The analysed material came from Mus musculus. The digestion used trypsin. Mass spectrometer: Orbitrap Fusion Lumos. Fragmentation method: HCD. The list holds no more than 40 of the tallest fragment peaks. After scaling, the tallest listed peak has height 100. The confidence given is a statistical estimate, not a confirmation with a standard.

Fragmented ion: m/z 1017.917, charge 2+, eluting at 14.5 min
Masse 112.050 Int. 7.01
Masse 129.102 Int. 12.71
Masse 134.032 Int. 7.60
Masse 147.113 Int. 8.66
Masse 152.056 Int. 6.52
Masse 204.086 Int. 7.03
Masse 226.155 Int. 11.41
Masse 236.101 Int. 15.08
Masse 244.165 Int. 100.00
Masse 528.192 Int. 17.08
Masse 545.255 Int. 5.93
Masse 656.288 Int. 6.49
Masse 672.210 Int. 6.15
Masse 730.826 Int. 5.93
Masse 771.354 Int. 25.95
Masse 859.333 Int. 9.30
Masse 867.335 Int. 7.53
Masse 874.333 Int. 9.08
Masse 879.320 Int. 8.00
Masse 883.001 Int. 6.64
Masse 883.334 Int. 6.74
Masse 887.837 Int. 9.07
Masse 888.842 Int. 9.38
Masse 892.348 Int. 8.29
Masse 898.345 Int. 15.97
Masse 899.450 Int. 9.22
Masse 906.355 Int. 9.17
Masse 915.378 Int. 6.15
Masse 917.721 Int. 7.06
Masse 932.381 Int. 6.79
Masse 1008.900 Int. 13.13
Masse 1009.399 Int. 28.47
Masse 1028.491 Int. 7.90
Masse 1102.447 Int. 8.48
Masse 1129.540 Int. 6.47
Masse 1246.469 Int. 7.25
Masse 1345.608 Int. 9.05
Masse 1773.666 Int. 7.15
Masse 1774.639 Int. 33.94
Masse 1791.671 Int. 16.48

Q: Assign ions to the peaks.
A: 147.113 -> y1 | 244.165 -> y2 | 545.255 -> y5 | 771.354 -> y7 | 899.450 -> y8 | 1028.491 -> y9 | 1129.540 -> y10 | 1345.608 -> y12 | 730.826 -> y13(2+) | 1791.671 -> b16 | 129.102 -> y1-H2O | 226.155 -> y2-H2O | 656.288 -> y6-H2O | 672.210 -> b6-H2O | 1246.469 -> b11-H2O | 1773.666 -> b16-H2O | 1774.639 -> b16-NH3 | 887.837 -> b16-NH3(2+) | 1008.900 -> precursor-H2O(2+) | 1009.399 -> precursor-NH3(2+) | 528.192 -> int. PEADD

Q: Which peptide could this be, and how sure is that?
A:
1. QSEDDDSETEKPEADDPK (99%)

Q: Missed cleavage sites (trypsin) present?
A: None were missed.

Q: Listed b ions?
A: b16.

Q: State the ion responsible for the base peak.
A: The peak at m/z 244.165 comes from y2, that is, the last 2 residues (PK), charge 1+.

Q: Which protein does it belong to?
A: SAP30-binding protein (Sap30bp, Q02614), residues 71 to 88.